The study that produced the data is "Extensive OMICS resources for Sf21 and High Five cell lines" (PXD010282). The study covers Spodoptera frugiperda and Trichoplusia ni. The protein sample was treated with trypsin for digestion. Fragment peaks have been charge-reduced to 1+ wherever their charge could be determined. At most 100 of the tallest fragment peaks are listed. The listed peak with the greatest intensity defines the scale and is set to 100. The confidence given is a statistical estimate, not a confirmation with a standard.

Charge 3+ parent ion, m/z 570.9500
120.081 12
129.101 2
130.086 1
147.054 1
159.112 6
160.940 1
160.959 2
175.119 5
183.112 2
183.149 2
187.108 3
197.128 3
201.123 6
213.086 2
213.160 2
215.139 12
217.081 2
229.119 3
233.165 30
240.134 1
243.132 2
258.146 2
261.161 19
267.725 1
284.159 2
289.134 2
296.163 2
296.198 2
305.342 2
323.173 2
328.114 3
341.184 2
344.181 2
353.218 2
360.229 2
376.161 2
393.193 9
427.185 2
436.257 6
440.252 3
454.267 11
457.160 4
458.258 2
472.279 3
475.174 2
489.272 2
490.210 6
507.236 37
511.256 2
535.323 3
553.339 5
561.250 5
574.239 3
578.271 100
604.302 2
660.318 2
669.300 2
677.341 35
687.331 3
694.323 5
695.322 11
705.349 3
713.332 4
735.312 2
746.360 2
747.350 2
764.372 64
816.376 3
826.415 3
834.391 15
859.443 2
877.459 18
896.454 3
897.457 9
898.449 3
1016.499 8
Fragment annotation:
  175.119 y1 +R
  393.193 y3 +SM
  507.236 y4 +N
  578.271 y5 +A
  677.341 y6 +V
  764.372 y7 +S
  877.459 y8 +L
  261.161 b2 +FI
  360.229 b3 +V
  489.272 b4 +E
  604.302 b5 +D
  705.349 b6 +T
  834.391 b7 +E
  289.134 y2-NH3
  490.210 y4-NH3
  561.250 y5-NH3
  660.318 y6-NH3
  746.360 y7-H2O
  747.350 y7-NH3
  859.443 y8-H2O
  687.331 b6-H2O
  816.376 b7-H2O
  1016.499 b9-H2O
  233.165 a2
  159.112 internal SV-CO
  183.112 internal LS-H2O
  187.108 internal SV
  201.123 internal LS
  213.160 internal IV
  217.081 internal DT
  229.119 internal VE
  240.134 internal SVA-H2O
  258.146 internal SVA
  344.181 internal TEL
  120.081 imm F
Peptide: FIVEDTELSVANSMR
Est. probability: 99%
Modified residues: none
Formula: C73H119N19O26S
Monoisotopic mass: 1709.8294 Da
Share of listed intensity explained: 76%
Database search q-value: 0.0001
Source protein: DNA-directed RNA polymerase II subunit RPB3 (LOC113504974, A0A7E5WR91)
Organism: Trichoplusia ni
Observed mass: 1709.828 Da
Residues the ladder does not order: F1-I2, S13-M14